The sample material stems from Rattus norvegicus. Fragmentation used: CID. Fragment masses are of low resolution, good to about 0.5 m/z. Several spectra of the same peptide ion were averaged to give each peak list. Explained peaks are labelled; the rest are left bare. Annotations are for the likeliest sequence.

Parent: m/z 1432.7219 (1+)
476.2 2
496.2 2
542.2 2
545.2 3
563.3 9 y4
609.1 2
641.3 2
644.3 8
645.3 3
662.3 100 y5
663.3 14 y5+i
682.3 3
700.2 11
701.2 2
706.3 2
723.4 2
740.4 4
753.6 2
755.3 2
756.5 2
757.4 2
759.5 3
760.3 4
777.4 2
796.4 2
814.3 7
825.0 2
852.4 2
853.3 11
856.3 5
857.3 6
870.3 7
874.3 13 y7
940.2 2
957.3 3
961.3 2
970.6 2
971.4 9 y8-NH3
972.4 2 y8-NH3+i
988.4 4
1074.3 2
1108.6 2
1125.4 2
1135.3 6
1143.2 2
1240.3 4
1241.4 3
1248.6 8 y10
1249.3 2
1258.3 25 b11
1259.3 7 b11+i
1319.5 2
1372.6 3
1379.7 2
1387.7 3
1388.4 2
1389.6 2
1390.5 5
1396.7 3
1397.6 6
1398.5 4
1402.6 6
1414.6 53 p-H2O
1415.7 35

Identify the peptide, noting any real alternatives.
LALFNPDVSWDR (99%)

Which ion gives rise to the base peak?
What appears at m/z 662.3 is y5, namely the last 5 residues (VSWDR), charge 1+.